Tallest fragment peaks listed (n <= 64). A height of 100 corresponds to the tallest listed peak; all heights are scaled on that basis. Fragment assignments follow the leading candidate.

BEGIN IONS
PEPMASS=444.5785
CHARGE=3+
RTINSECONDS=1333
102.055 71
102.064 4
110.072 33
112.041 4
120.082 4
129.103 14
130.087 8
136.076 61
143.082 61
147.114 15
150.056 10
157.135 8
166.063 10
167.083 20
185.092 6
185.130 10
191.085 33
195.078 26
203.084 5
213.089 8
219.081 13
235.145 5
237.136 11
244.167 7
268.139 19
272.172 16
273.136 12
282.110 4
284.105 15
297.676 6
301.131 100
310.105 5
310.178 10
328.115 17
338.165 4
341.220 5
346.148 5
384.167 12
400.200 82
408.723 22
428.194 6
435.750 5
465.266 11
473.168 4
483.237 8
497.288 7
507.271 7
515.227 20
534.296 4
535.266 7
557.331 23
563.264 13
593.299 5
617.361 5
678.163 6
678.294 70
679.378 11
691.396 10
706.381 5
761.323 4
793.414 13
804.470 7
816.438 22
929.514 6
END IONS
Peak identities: 147.114 = y1 +K, 310.178 = y2 +Y, 679.378 = y5 +QQL, 816.438 = y6 +H, 408.723 = y6++, 929.514 = y7 +I, 465.266 = y7++, 557.331 = y9++ +AL, 219.081 = b2 +SM, 129.103 = y1-H2O, 130.087 = y1-NH3, 534.296 = y4-NH3, 191.085 = a2, 507.271 = int. IHQQ, 110.072 = immonium H, 136.076 = immonium Y
Rank 1: SMALIHQQLYK
Assignment confidence: 0.99
PTMs: none; Calculated monoisotopic mass: 1330.7067 Da; Explained intensity: 28%; Bond coverage: 6 of 10; Source protein: histidine kinase (C3Y92_15555, A0A4P6HMV2); Position in protein: 204-214; Neutral mass: 1330.714 Da

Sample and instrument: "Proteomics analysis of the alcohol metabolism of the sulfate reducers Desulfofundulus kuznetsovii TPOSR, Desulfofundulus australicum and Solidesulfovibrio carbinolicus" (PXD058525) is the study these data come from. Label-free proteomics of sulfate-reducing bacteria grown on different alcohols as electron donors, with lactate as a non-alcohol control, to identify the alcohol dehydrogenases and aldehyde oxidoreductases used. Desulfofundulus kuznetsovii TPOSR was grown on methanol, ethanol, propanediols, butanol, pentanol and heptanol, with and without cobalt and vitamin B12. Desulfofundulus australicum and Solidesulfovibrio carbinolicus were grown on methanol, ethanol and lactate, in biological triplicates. Experimental condition: material: cells; genotype: wild type; treatment: electron donor: methanol; dose: 20 mM; medium: sulfate basal medium with cobalt and vitamin B12; time: mid-exponential phase. Cleaved with trypsin. For these measurements the instrument was Orbitrap Exploris 480 and fragmentation was done by HCD.